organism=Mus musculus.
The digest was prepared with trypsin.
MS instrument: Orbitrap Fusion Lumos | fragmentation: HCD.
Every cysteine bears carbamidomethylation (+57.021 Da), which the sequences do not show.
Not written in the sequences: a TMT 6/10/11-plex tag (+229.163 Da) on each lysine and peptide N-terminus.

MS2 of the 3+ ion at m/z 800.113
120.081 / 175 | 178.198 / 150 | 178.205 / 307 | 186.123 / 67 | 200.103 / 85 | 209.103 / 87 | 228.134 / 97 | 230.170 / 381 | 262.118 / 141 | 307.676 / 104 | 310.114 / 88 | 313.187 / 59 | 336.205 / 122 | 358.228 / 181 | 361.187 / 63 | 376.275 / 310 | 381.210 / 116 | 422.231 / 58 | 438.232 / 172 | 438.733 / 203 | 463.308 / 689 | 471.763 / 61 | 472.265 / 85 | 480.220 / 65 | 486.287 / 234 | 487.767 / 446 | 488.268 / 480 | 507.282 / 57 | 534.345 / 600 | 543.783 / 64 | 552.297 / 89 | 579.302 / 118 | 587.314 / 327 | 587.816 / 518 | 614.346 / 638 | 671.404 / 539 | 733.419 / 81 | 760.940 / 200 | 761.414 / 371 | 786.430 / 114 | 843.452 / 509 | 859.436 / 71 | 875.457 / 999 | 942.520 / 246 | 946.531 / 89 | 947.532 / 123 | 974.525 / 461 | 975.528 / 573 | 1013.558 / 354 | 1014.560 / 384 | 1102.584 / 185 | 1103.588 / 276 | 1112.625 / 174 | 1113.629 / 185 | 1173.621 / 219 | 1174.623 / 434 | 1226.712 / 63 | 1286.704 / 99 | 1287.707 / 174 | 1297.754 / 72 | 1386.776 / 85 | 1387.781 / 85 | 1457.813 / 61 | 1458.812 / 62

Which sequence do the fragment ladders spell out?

A precursor at m/z 800.113 with charge 3+ means a neutral mass of 2397.317 Da.

y fragments, read from the C-terminus, starting with one water and one proton (19.018):
y1 376.275: +357.257 = K(+229.16)
y2 463.308: +87.033 = S
y3 534.345: +71.037 = A
y4 671.404: +137.059 = H
y5 786.430: +115.026 = D
y6 843.452: +57.022 = G
y7 942.520: +99.068 = V
y8 1013.558: +71.038 = A
y9 1112.625: +99.067 = V
Remainder from the last y ion to MH+: 1285.70 = a gap of unknown composition

Beginning at a proton (1.007), read the b ions from the N-terminus:
b1 358.228: +357.221 = Q with the terminal +229.16
b2 486.287: +128.059 = Q
b3 614.346: +128.059 = Q
b4 761.414: +147.068 = F
b5 875.457: +114.043 = N
b6 974.525: +99.068 = V
b7 1102.584: +128.059 = Q
b8 1173.621: +71.037 = A
b9 1286.704: +113.083 = L/I

Matched to QQQFNVQALVAVGDHASK, 2397.317 Da calc. The masses do not tell L from I, so that choice is not read from the ladders.

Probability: 99%
Identified fragments: 120.08: imm(F), 200.10: int(QA), 209.10: int(HA), 228.13: int(VQ), 230.17: cleaved tag, 262.12: int(FN), 310.11: int(GDH), 313.19: int(QAL), 336.21: y4^2, 358.23: b1, 361.19: int(FNV), 376.28: y1, 422.23: y6^2, 463.31: y2, 471.76: y7^2, 486.29: b2, 507.28: y8^2, 534.35: y3, 614.35: b3, 671.40: y4, 733.42: a4, 761.41: b4, 786.43: y5, 843.45: y6, 875.46: b5, 942.52: y7, 946.53: a6, 974.53: b6, 1013.56: y8, 1014.56: y8+i, 1102.58: b7, 1112.63: y9, 1113.63: y9+i, 1173.62: b8, 1286.70: b9